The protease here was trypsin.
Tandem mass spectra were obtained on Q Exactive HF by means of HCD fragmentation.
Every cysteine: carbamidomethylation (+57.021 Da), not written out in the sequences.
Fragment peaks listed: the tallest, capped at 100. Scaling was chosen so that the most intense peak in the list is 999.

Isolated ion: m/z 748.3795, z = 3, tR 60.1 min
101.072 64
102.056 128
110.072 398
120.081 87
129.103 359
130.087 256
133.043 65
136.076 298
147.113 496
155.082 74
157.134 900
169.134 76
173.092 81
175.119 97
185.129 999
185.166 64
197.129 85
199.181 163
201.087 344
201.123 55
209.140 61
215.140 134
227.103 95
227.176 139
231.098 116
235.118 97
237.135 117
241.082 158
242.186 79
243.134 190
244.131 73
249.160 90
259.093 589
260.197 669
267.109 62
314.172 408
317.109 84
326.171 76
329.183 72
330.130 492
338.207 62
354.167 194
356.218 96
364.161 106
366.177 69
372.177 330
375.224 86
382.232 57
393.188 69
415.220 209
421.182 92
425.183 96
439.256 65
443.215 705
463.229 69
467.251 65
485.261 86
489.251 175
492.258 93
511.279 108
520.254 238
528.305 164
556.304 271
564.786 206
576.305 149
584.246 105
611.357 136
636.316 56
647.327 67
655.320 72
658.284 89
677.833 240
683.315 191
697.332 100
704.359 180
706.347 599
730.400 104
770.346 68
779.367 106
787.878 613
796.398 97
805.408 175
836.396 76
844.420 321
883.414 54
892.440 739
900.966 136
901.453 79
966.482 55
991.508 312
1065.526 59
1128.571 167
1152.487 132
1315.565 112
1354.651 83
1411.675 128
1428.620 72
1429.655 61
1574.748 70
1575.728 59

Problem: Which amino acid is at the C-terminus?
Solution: It is lysine (K).

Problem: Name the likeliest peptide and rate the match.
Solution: LAEEIIYGPEHVSTGASNDIK 0.99

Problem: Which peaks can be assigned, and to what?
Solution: 102.056 imm. E, 110.072 imm. H, 129.103 y1-H2O, 130.087 y1-NH3, 136.076 imm. Y, 147.113 y1, 155.082 internal GP, 157.134 a2, 173.092 internal AE-CO, 185.129 b2, 199.181 internal II-CO, 201.087 internal AE, 209.140 internal HV-CO, 215.140 internal EI-CO, 227.103 internal PE, 227.176 internal II, 231.098 internal EE-CO, 237.135 internal HV, 241.082 internal EE-H2O, 242.186 y2-H2O, 243.134 internal EI, 259.093 internal EE, 260.197 y2, 267.109 internal EH, 314.172 b3, 317.109 internal SND, 330.130 internal AEE, 338.207 internal EII-H2O, 354.167 internal EEI-H2O, 356.218 internal EII, 364.161 internal PEH, 366.177 internal EHV, 372.177 internal EEI, 375.224 y3, 415.220 a4, 421.182 internal GPEH, 443.215 b4, 463.229 internal PEHV, 485.261 internal EEII, 528.305 a5, 556.304 b5, 564.786 y11 2+, 576.305 y5, 677.833 y13 2+, 704.359 y7, 706.347 y14 2+, 779.367 y15-NH3 2+, 787.878 y15 2+, 805.408 y8, 844.420 y16 2+, 892.440 y9, 900.966 y17 2+, 991.508 y10, 1065.526 y20 2+, 1128.571 y11, 1354.651 y13, 1411.675 y14, 1574.748 y15

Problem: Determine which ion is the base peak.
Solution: m/z 185.129 is identified as b2, representing the first 2 residues (LA), charge 1+.